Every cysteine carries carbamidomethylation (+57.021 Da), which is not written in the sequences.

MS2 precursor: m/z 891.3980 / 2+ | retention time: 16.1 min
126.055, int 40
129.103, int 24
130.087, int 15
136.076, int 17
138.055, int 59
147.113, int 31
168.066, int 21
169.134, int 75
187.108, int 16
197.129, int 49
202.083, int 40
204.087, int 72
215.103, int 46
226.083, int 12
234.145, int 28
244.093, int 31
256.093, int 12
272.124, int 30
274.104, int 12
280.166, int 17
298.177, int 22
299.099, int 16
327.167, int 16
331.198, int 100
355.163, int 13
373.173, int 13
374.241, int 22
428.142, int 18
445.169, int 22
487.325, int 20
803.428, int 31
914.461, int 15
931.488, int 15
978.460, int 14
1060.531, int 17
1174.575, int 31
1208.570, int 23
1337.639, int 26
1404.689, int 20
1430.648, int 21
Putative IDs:
1) SNNEYNEQSNDLNIK | near certain
PTMs: none
Formula: C72H112N22O31
Explained intensity: 32%
Backbone bonds with an ion: 9 of 14
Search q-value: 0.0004
Species: Plasmodium falciparum
Observed mass: 1780.781 Da
Order not shown by the fragments: S1-N2, N3-E4, S9-D11, N13-I14
Ion assignments:
126.055, int 40 <?>
129.103, int 24 <y1-H2O>
130.087, int 15 <y1-NH3>
136.076, int 17 <imm. Y>
138.055, int 59 <?>
147.113, int 31 <y1>
168.066, int 21 <?>
169.134, int 75 <?>
187.108, int 16 <?>
197.129, int 49 <?>
202.083, int 40 <b2>
204.087, int 72 <?>
215.103, int 46 <?>
226.083, int 12 <?>
234.145, int 28 <?>
244.093, int 31 <?>
256.093, int 12 <?>
272.124, int 30 <?>
274.104, int 12 <?>
280.166, int 17 <?>
298.177, int 22 <?>
299.099, int 16 <b3-NH3>
327.167, int 16 <?>
331.198, int 100 <?>
355.163, int 13 <?>
373.173, int 13 <?>
374.241, int 22 <y3>
428.142, int 18 <b4-NH3>
445.169, int 22 <b4>
487.325, int 20 <y4>
803.428, int 31 <y7>
914.461, int 15 <y8-NH3>
931.488, int 15 <y8>
978.460, int 14 <?>
1060.531, int 17 <y9>
1174.575, int 31 <y10>
1208.570, int 23 <?>
1337.639, int 26 <y11>
1404.689, int 20 <?>
1430.648, int 21 <?>

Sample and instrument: The sample comes from Plasmodium falciparum 3D7. Conditions of this sample: strain: 3D7; genotype: PfMed31 HA-tagged; treatment: bait: PfMed31-HA. Proteolysis was carried out with trypsin. Measured on Q Exactive.